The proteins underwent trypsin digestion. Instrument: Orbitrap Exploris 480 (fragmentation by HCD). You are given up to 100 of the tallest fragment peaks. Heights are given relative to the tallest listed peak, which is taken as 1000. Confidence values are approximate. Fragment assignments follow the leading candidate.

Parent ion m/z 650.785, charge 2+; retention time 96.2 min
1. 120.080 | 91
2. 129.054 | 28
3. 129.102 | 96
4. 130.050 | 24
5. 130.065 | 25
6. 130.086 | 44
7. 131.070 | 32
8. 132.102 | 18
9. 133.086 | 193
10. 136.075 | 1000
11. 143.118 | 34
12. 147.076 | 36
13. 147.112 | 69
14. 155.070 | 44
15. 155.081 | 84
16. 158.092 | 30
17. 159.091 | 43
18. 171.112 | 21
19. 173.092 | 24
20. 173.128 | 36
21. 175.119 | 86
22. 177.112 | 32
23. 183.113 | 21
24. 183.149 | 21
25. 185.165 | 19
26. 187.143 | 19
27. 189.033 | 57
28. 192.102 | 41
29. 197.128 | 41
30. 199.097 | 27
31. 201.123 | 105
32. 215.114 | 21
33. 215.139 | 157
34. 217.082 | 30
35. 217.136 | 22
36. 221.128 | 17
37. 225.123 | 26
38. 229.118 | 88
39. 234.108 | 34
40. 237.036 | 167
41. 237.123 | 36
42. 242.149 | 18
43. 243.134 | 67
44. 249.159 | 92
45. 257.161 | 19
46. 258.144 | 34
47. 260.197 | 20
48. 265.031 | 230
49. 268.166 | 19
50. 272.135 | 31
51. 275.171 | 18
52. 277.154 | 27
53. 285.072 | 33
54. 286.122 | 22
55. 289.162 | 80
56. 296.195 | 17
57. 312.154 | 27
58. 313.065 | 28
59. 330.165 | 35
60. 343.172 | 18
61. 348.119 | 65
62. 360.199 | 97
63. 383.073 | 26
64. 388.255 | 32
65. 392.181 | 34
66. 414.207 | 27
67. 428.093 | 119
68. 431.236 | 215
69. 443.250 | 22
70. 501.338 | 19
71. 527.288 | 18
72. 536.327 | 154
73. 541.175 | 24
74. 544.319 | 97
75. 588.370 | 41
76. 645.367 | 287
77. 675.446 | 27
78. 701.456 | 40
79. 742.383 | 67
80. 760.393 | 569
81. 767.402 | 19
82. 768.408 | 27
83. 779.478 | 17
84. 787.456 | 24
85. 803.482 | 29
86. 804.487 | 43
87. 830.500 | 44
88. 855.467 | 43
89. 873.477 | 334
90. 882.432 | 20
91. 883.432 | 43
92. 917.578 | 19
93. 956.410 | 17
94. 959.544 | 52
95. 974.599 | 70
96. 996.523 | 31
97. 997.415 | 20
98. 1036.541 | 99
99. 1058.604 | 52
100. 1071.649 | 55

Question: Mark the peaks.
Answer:
y1 +R	175.119
y3 +GG	289.162
y4 +A	360.199
y5 +A	431.236
y6 +L	544.319
y7 +T	645.367
y8 +D	760.393
y9 +L	873.477
y10 +Y	1036.541
b2 +DC(mmts)	265.031
b3 +Y	428.093
b4 +L	541.175
y1-NH3	158.092
y2-NH3	215.114
y3-NH3	272.135
y4-NH3	343.172
y5-NH3	414.207
y6-NH3	527.288
y8-H2O	742.383
y9-H2O	855.467
a2	237.036
internal-TL-CO	187.143
internal-TL-H2O	197.128
internal-LD-CO	201.123
internal-TL	215.139
internal-DT	217.082
internal-LD	229.118
internal-YL-CO	249.159
internal-YL	277.154
internal-C(mmts)Y-CO	285.072
internal-LDT-H2O	312.154
internal-C(mmts)Y	313.065
internal-LDT	330.165
internal-YLD	392.181
internal-LDTL	443.250
Imm-Y	136.075

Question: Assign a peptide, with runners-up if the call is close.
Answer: {"DC(mmts)YLDTLAAGGR": 0.99}

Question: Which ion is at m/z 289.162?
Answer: The m/z 289.162 peak is y3, meaning the last 3 residues (GGR), charge 1+.